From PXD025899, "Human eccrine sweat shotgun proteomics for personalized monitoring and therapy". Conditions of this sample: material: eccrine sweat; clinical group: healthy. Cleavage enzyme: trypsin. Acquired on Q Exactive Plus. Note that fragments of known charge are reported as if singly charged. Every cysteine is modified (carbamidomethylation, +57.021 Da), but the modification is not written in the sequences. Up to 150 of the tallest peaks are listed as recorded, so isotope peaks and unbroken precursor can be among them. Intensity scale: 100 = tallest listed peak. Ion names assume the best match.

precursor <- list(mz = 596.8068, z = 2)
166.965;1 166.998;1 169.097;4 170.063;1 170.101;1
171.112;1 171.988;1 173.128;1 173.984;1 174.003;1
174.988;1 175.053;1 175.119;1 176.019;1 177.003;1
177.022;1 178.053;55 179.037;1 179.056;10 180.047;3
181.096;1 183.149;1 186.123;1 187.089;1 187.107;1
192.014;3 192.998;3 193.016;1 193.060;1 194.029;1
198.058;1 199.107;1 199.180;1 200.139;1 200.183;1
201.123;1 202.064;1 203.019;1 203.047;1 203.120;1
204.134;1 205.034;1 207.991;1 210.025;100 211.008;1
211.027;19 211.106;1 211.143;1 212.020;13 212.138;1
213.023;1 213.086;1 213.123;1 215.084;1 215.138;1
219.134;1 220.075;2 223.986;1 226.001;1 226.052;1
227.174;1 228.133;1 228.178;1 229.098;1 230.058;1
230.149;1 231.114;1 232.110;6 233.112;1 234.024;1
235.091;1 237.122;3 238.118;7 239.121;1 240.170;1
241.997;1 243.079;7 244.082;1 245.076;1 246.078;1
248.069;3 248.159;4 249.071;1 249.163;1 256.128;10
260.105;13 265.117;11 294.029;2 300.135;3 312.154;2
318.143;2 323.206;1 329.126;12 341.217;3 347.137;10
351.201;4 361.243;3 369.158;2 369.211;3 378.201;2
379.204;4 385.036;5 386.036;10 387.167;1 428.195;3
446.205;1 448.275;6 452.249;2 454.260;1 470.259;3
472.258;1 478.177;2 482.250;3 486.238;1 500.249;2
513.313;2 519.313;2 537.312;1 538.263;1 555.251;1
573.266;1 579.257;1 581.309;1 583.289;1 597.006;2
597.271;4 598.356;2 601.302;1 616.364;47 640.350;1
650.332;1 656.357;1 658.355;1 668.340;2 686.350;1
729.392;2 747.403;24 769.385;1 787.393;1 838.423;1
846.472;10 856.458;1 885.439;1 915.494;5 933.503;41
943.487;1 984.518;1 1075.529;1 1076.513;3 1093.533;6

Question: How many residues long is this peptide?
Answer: It contains 11 residues.

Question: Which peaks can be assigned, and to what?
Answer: 616.364 is y(6), 933.503 is y(9), 747.403 is y(7), 260.105 is b(2), 329.126 is b(3)-H2O, 846.472 is y(8), 256.128 is int PAS, 347.137 is b(3), 238.118 is int PAS-H2O, 1093.533 is y(10), 448.275 is y(4), 232.110 is a(2), 915.494 is y(9)-H2O, 248.159 is y(2), 169.097 is int PA, 428.195 is b(4)-H2O, 369.211 is int PASI, 1076.513 is y(10)-NH3, 300.135 is int MPA, 470.259 is int PASIT, 361.243 is y(3), 248.069 is int CS, 729.392 is y(7)-H2O, 220.075 is int CS-CO, 519.313 is y(5), 478.177 is int CSVM, 387.167 is int MPAS, 230.058 is int CS-H2O, 187.107 is int SV, 538.263 is y(10)-H2O++, 446.205 is b(4), 230.149 is y(2)-H2O, 239.121 is int PAS-H2O iso1, 233.112 is a(2) iso1, 231.114 is int VM, 249.163 is y(2) iso1, 201.123 is int SI, 173.128 is int SI-CO, 215.138 is int IT, 170.101 is int PA iso1, 249.071 is int CS iso1, 203.120 is int VM-CO, 1075.529 is y(10)-H2O, 229.098 is int MP

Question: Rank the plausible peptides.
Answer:
1. VCSVMPASITK (prob. 0.99)

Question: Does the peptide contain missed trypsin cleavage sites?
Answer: Missed cleavages: none.

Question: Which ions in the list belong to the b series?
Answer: b2, b3 and b4.

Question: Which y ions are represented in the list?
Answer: y2, y3, y4, y5, y6, y7, y8, y9 and y10.